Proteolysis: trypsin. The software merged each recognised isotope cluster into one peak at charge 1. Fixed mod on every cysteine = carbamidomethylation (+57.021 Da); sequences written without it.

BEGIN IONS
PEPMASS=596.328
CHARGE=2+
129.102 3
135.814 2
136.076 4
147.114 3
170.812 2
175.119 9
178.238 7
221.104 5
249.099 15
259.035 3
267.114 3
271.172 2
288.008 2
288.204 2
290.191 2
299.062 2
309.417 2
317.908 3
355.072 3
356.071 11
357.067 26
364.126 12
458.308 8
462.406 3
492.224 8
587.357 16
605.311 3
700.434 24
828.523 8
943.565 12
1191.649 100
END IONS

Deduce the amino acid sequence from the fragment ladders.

The precursor ion at m/z 596.328 carries charge 2+, so its neutral mass is 1190.641 Da.

y series, read from the C-terminus, starting from water plus a proton (19.018):
y1 175.119: +156.101 = R
y2 288.204: +113.085 = L/I
y4 458.308: +170.104 = a mass that would fit A + V, or G + L/I
y5 587.357: +129.049 = E
y6 700.434: +113.077 = L/I
y7 828.523: +128.089 = K
y8 943.565: +115.042 = D
The whole peptide (MH+) lies 248.08 above the last y ion, matching a mass that would fit M(+15.99) + T

The b series is read from the N-terminus and starts from a proton (1.007):
b2 249.099: +248.092 = a mass that would fit M(+15.99) + T
b3 364.126: +115.027 = D
b4 492.224: +128.098 = K
b5 605.311: +113.087 = L/I

From these steps alone: [gap 248.092]DKLE[gap 170.104]LR. L is written for L/I.

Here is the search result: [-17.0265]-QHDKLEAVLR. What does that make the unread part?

[-17.0265]-QH accounts for the 248.092 gap (calc. 248.091).
AV accounts for the 170.104 gap (calc. 170.106).
Its calculated mass is 1190.641 Da, and the precursor gives 1190.641.

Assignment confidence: firm
Peak assignments: 175.119 [y1+]; 221.104 [a2+]; 249.099 [b2+]; 271.172 [y2-NH3+]; 288.204 [y2+]; 364.126 [b3+]; 458.308 [y4+]; 492.224 [b4+]; 587.357 [y5+]; 605.311 [b5+]; 700.434 [y6+]; 828.523 [y7+]; 943.565 [y8+]; 1191.649 [precursor+]